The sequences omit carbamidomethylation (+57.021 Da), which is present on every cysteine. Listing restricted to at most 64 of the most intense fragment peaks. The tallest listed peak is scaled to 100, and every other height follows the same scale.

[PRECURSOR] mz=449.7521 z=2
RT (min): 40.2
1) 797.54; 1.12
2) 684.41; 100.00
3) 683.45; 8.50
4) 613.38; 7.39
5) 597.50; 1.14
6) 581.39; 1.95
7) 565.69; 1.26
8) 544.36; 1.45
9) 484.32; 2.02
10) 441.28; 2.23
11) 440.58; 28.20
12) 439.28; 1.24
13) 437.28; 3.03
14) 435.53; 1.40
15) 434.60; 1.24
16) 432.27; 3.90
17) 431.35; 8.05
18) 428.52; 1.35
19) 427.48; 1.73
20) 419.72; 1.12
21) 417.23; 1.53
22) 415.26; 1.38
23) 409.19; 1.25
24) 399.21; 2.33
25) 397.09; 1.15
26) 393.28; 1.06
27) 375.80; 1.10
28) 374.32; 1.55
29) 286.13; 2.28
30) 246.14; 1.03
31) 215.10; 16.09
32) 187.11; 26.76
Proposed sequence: TLAEEVTK(+8.01)
Conf.: very strong, 99%
Modified residues: a heavy SILAC label on K8 | Formula: C32[13C]6H67N7[15N]2O15 | Calculated monoisotopic mass: 897.4899 Da | Error: -0.2 ppm | Explained intensity: 79% | Backbone bonds with an ion: 4 of 7 | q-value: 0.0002 | Protein match: Tyrosine--tRNA ligase (tyrS, A6QHR2) | Position in protein: 298-305
Peak assignments:
- 684.41: y6
- 440.58: parent-H2O^2+
- 187.11: a2
- 215.10: b2
- 613.38: y5
- 399.21: y7^2+
- 286.13: b3
- 484.32: y4
- 415.26: b4

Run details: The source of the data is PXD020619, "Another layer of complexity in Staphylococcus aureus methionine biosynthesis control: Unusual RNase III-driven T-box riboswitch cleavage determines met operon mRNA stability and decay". Biological source: Staphylococcus aureus subsp. aureus str. Newman. Digestion protease: trypsin. Tandem mass spectra were obtained by CID. The fragment scans are low resolution (about ±0.5 m/z).